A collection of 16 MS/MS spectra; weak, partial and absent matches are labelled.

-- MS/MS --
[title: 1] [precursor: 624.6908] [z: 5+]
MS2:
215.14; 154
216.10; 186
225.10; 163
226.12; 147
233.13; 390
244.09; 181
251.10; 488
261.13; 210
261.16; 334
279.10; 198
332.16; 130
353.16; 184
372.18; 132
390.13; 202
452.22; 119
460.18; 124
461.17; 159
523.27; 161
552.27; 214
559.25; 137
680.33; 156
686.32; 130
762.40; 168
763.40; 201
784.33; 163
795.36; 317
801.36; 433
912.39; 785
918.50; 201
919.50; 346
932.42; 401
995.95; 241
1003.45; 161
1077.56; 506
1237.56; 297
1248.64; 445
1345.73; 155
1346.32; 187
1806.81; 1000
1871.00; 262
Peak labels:
1806.81	y15
932.42	y7
261.16	y2
795.36	y6
1237.56	y10
995.95	y17++
552.27	y4
353.16	internal-HSQ
1003.45	y8
680.33	y5
372.18	y3-NH3
332.16	y5-NH3++
452.22	internal-VHSQ
Match: SLQDYAVHSQPSPYATHSFAHDQYQNK, fairly high, 90%
PTMs: none
Bonds covered: 9 of 26

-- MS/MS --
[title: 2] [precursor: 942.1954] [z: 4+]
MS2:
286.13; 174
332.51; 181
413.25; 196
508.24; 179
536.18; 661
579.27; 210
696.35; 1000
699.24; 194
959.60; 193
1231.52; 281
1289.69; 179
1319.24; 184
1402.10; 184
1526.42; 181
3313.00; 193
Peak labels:
696.35	b7
536.18	internal-PYC(+57.02)D
1231.52	b11
579.27	b6-H2O
699.24	internal-PYC(+57.02)DY
508.24	b5-H2O
Match: EPLDAAVPYC(+57.02)DYIIGNETEAAAFAESHGLQSADLK, low, 60% / something unlisted, low, 40%

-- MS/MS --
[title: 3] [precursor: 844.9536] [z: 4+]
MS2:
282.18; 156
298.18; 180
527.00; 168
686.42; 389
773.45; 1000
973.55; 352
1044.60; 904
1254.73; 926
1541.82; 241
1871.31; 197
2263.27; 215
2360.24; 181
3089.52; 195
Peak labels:
773.45	y7
1254.73	y12
1044.60	y10
686.42	y6
973.55	y9
Match: VAAYEVLNTFVQQSATESLAPIASLSGVILER, low, 60% / something unlisted, low, 40%

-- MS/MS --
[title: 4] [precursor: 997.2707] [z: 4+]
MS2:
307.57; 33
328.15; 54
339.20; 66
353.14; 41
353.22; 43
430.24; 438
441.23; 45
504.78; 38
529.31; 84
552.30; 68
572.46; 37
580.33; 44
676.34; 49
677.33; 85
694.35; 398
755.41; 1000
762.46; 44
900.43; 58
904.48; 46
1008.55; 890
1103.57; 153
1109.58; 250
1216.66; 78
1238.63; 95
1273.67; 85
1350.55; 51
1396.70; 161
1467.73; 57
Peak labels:
755.41	y7
1008.55	y10
430.24	y4
694.35	b7
1109.58	y11
1396.70	y14
1103.57	b11
1238.63	y12
1273.67	b13
677.33	b7-NH3
529.31	y5
1216.66	b12
339.20	internal-PIQ
1467.73	y15
328.15	internal-PET
676.34	b7-H2O
904.48	b9
441.23	internal-LPET
353.14	b4-NH3
504.78	y10++
Match: QPGSPNIPIQAIGLSLYESLPETLAGTETPGVPEVPGTR, fairly high, 90%
PTMs: none
Bonds covered: 13 of 38

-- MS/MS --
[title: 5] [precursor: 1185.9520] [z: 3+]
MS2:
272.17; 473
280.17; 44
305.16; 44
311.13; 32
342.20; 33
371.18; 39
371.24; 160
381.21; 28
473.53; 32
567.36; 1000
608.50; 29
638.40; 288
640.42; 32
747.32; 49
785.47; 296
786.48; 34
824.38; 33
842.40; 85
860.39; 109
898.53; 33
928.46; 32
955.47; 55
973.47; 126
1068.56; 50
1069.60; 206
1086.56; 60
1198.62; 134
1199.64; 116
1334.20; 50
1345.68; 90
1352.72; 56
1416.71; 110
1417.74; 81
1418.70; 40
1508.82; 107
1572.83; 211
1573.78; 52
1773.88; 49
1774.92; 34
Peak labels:
567.36	y5
272.17	y2
785.47	y7
638.40	y6
1572.83	y15
1069.60	y10
371.24	y3
973.47	b10
1199.64	b12
1416.71	y13
860.39	b9
1508.82	y15-CH4SO
1345.68	y12
842.40	b9-H2O
1086.56	b11
1352.72	y13-CH4SO
955.47	b10-H2O
1573.78	b15
1068.56	b11-H2O
747.32	b8
898.53	y8
342.20	internal-DLL
Match: ATSAETADLLLLDVC(+57.02)PLSLGVAM(+15.99)EGNIFAPVVPR, fairly high, 90%
PTMs: carbamidomethylation on C15 and oxidation on M23
Bonds covered: 16 of 33

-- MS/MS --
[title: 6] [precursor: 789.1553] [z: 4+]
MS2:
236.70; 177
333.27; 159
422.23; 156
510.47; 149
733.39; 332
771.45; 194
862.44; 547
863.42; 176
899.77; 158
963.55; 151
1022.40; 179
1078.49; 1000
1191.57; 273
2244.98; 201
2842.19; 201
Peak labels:
1078.49	y10
862.44	y8
733.39	y7
1191.57	y11
Match: VVTSGGVSAGIDAALYMVSALISEESATEVAR, low, 60% / something unlisted, low, 40%

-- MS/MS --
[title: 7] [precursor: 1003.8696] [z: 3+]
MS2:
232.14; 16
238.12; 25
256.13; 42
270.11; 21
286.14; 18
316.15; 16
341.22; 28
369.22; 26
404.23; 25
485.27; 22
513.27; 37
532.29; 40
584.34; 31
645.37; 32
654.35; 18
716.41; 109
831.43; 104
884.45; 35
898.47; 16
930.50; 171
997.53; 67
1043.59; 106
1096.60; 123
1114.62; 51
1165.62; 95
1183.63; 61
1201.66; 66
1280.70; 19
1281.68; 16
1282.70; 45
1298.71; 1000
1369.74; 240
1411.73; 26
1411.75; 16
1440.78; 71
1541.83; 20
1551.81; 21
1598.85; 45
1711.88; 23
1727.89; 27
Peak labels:
1298.71	y13
1369.74	y14
930.50	y9
1096.60	b10
716.41	y7
1043.59	y10
831.43	y8
1165.62	b11-H2O
1440.78	y15
997.53	b9
1201.66	y12
1183.63	b11
1114.62	y11
1282.70	b12
1598.85	y17
256.13	internal-APS
532.29	y5
513.27	b5
884.45	b8
645.37	y6
341.22	internal-QLV
1727.89	y18
238.12	internal-APS-H2O
404.23	y4
1711.88	b17
485.27	a5
1551.81	b15-H2O
1541.83	y16
1280.70	y13-H2O
286.14	b3
232.14	y2
316.15	internal-SVE
1281.68	y13-NH3
1411.75	b13
Match: VDANLKDQLVSVEGTAAPSAIVDAIQATGR, high, 99%
PTMs: none
Bonds covered: 22 of 29

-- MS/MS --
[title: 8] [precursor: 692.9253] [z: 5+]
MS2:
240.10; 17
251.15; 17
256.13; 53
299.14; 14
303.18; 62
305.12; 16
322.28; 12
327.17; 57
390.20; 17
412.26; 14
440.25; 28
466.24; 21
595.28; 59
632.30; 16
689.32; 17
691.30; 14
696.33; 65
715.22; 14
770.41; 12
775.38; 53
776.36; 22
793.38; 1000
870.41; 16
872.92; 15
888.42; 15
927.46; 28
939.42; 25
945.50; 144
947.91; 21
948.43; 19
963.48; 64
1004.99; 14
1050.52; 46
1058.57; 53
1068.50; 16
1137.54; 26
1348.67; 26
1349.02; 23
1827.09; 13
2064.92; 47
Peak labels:
793.38	y6
945.50	y8-H2O
696.33	y5
963.48	y8
303.18	y2
595.28	y4
775.38	y6-H2O
2064.92	b21
1050.52	y9
1137.54	y10
776.36	y6-NH3
466.24	b5
947.91	b19++
251.15	internal-LH
689.32	precursor-H2O^5
1068.50	b22++
Match: HASGLHGADSLSYTHSDASLGASTSSGLPTYEQR, fairly high, 90%
PTMs: none
Bonds covered: 11 of 33

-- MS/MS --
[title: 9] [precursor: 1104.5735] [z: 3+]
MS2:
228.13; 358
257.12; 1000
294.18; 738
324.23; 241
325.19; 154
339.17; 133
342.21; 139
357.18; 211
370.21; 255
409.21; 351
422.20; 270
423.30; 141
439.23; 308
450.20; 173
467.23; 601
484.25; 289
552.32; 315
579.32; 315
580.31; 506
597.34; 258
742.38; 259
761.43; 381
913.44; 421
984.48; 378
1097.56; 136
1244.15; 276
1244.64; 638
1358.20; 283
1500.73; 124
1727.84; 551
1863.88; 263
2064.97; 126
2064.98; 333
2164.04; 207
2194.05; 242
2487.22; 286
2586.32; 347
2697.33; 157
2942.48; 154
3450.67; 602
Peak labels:
257.12	b3
294.18	y2
1244.64	y22++ isotope
467.23	b5-NH3
580.31	b6-NH3
913.44	y8
984.48	y9
228.13	internal-LN
409.21	y3
2586.32	y23
2064.98	y18
579.32	y5
484.25	b5
1358.20	y24++
1244.15	y22++
1863.88	y16
742.38	y6
597.34	b6
370.21	b4
324.23	internal-PLI
357.18	internal-NIE
2164.04	y19
2697.33	y24-H2O
2942.48	y26
423.30	internal-VPLI
1097.56	y10
1500.73	y13
Match: AGQLNIEVPLIVSNHPEFQQLAGNYGIDFK, high, 99%
PTMs: none
Bonds covered: 17 of 29
Protein: ACT domain-containing protein (BJF96_g9901, A0A2J8DA83)

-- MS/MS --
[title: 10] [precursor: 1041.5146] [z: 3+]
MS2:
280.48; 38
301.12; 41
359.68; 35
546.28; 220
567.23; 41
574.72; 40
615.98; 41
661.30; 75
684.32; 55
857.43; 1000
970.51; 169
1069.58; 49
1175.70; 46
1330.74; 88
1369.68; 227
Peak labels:
857.43	y8
546.28	y5
970.51	y9
661.30	y6
684.32	b7-H2O
1069.58	y10
Match: DIADSTVYLFSDAGSLVNGQVIPVDGGAWR, low, 60% / something unlisted, low, 40%

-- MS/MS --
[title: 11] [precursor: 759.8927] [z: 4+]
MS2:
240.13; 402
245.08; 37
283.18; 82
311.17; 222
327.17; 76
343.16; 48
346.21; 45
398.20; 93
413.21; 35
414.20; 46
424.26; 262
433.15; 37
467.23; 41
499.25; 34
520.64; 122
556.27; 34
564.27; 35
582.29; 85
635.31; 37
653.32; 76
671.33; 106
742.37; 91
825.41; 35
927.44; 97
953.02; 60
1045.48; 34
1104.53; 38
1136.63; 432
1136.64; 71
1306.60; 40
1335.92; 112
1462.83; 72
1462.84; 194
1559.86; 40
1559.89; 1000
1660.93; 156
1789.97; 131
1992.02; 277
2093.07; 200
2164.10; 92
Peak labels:
1559.89	y14
240.13	internal-PAA
1992.02	y18
424.26	internal-PPTK
311.17	internal-PAAA
2093.07	y19
1462.84	y13
1660.93	y15
1789.97	y16
520.64	y14+++
398.20	internal-PAAAS
2164.10	y20
582.29	b7-H2O
1136.64	y10
953.02	y17++
346.21	y3
245.08	internal-DE
433.15	internal-TSDE
499.25	internal-PAAAST
Match: TTPAAASTTAATSDETPPTKPPRPLTEAQK, fairly high, 90%
PTMs: none
Bonds covered: 10 of 29

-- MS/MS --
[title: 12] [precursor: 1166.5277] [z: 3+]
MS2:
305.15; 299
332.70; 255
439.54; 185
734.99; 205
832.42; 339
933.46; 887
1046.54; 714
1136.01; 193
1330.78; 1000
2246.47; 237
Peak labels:
933.46	y8
1046.54	y9
832.42	y7
Match: EAYNEALQNGEADEDGVEAAFEVITDINESVR, low, 60% / something unlisted, low, 40%

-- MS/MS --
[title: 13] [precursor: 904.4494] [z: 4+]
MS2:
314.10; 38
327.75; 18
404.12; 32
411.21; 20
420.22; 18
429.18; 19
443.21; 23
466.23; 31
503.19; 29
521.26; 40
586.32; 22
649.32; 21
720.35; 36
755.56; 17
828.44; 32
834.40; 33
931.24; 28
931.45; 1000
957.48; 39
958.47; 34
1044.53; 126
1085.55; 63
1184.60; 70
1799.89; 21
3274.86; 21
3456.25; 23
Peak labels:
931.45	y9
1044.53	y10
1184.60	b10
1085.55	b9
521.26	y5
957.48	b8
720.35	y7
834.40	y8
828.44	b7
404.12	internal-C(+57.02)QD
466.23	y9++
503.19	internal-VC(+57.02)QD
443.21	internal-DVLD
586.32	b5
649.32	y6
1799.89	b15
420.22	y4
Match: NKIETELEQVC(+57.02)QDVLDVLDESLIPNAQTGESK, fairly high, 90%
PTMs: carbamidomethylation on C11
Bonds covered: 13 of 31
Protein: 14-3-3 domain-containing protein (BJF96_g7438, A0A2J8BWQ1)

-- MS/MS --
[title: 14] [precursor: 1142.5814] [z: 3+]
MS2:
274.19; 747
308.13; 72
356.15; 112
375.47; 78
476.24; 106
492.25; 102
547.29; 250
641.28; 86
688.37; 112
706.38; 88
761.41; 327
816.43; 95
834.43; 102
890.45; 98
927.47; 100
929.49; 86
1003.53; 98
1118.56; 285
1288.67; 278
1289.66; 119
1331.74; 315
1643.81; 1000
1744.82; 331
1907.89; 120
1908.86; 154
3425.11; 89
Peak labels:
1643.81	y15
274.19	y2
761.41	y7
1118.56	y10
1288.67	y12
547.29	y5
1907.89	y17
356.15	internal-PEE
688.37	b7-H2O
476.24	y4
834.43	b9
492.25	b5
1003.53	y9
890.45	y8
816.43	b9-H2O
706.38	b7
308.13	b3
Match: SGYIATLAGLSVGASAVYTPEEGLDLETLASDVR, fairly high, 90%
PTMs: none
Bonds covered: 14 of 33
Protein: ATP-dependent 6-phosphofructokinase (BJF96_g7859, A0A2J8BVE9)

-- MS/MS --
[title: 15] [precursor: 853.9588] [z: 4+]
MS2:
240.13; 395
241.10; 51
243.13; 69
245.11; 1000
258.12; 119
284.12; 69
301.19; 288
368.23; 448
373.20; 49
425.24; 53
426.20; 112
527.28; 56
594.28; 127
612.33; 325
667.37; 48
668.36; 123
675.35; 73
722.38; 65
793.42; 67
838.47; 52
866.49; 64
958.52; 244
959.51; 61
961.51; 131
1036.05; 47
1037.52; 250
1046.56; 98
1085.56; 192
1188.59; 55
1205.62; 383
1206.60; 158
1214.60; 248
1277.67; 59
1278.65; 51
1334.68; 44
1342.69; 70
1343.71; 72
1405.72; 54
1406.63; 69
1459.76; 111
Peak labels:
245.11	y2
368.23	internal-AKPA
240.13	internal-APA
1205.62	y13
612.33	y6
1037.52	y11
1214.60	b11
1085.56	b10
668.36	internal-PEALEK
258.12	b2
426.20	internal-PADAA
675.35	b6
1342.69	b12
243.13	internal-LE
284.12	internal-PAD
1188.59	y13-NH3
425.24	internal-PVLD
373.20	y3
667.37	y14++
1036.05	y21++
Match: WASTTKPEALEKPVLDELAKPAPADAAPAAKPE, fairly high, 90%
PTMs: none
Bonds covered: 11 of 32

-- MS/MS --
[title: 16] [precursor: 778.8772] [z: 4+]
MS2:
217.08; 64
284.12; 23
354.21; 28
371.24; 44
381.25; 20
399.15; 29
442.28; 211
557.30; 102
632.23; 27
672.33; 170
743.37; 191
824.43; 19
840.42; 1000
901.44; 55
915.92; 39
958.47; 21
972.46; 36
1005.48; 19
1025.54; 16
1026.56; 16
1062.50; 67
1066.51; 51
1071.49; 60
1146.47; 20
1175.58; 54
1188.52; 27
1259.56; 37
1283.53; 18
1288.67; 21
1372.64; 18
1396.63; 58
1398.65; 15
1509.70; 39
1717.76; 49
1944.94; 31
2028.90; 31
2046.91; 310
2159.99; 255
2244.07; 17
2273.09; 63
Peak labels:
840.42	y8
2046.91	b18
2159.99	b19
442.28	y4
743.37	y7
672.33	y6
557.30	y5
217.08	b2
2273.09	b20
1071.49	b19-H2O++
901.44	b8
371.24	y3
2028.90	b18-H2O
399.15	internal-PADD
354.21	y3-NH3
1188.52	b11
284.12	internal-PAD
1398.65	b13-NH3
Match: SELGYTLHGDDKVHSYEDIIPADDAPVR, fairly high, 90%
PTMs: none
Bonds covered: 11 of 27

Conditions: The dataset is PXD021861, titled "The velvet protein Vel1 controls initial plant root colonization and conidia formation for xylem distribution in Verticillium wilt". This one is from Verticillium dahliae JR2. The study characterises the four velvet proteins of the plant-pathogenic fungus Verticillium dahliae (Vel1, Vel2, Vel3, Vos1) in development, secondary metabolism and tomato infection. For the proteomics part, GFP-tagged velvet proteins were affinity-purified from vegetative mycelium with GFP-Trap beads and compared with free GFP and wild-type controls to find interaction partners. Protease used: trypsin. The data come from Q Exactive HF. Note that fragments of known charge are reported as if singly charged.